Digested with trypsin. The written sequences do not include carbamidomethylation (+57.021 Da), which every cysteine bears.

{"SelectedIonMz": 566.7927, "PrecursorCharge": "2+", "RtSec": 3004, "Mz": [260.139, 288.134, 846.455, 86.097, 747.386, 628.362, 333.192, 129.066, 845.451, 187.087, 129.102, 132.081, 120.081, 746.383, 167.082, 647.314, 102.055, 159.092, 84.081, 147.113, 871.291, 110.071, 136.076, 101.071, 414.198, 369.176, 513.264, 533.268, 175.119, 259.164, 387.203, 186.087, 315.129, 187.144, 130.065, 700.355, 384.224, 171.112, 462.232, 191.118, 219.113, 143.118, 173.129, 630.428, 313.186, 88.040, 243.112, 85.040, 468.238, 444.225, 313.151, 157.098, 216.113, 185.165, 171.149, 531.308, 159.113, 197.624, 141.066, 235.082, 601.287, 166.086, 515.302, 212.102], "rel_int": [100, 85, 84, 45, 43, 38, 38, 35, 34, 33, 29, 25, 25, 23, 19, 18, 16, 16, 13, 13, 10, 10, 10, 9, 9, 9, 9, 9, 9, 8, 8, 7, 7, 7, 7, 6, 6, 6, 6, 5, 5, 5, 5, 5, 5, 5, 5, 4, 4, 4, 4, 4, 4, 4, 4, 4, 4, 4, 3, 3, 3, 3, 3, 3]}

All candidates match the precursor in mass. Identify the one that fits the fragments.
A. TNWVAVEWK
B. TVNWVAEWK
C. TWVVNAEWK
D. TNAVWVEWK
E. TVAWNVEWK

C

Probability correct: 0.99
Fragment assignments: y1+ at 147.113, y2+ at 333.192, y3+ at 462.232, y4+ at 533.268, y5+ at 647.314, y6+ at 746.383, y7+ at 845.451, b2+ at 288.134, b3+ at 387.203, y1-H2O+ at 129.102, y3-H2O+ at 444.225, a2+ at 260.139, internal VVN at 313.186, internal NAE at 315.129, internal VVNA at 384.224, internal VNAE at 414.198, imm K-NH3 at 84.081, imm E at 102.055, imm W at 159.092